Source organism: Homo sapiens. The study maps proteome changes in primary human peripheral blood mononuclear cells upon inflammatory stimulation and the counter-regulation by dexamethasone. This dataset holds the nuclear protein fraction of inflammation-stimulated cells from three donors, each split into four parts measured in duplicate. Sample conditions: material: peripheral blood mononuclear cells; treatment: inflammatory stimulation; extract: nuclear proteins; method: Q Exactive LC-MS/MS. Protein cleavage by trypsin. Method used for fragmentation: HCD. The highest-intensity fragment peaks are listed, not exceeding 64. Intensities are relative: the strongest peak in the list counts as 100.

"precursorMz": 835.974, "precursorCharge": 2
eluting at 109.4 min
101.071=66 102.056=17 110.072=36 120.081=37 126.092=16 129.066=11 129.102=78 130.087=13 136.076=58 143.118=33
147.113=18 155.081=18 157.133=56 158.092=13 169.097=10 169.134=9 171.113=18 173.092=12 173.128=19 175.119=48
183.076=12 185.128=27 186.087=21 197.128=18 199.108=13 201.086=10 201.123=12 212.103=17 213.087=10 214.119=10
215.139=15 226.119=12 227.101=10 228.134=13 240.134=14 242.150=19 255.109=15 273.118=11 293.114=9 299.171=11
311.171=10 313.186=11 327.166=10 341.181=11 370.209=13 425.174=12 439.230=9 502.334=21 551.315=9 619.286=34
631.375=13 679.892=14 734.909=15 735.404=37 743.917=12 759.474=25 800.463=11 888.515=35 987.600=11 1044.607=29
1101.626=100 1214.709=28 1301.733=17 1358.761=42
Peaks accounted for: y10 = 1101.626, imm(Q) = 101.071, a2 = 157.133, y1 = 175.119, y13 = 1358.761, y14-NH3 2+ = 735.404, y7 = 888.515, int. LG-CO = 143.118, y9 = 1044.607, y11 = 1214.709, b2 = 185.128, y6 = 759.474, y4 = 502.334, int. QG = 186.087, int. LQ = 242.150, int. SL-CO = 173.128, int. LG = 171.113, int. LT-H2O = 197.128, imm(E) = 102.056, y12 = 1301.733, y14-H2O 2+ = 734.909, int. QGS-H2O = 255.109, int. LT = 215.139, y13 2+ = 679.892, y1-NH3 = 158.092, y5 = 631.375, b4 = 370.209, int. LGG = 228.134, int. SL = 201.123, y14 2+ = 743.917, b3 = 313.186, int. LQG = 299.171, int. QGS = 273.118, y15 2+ = 800.463, int. GGV = 214.119, b5-H2O = 439.230, y10 2+ = 551.315
Top hit: ALQGSLGGVEKELTLR, 0.99
Chemical formula: C72H127N21O24
Calculated mass: 1669.9363 Da
Share of listed intensity explained: 63%
Cleavages seen: 12 of 15
Source protein: E3 ubiquitin-protein ligase BRE1B (RNF40, O75150)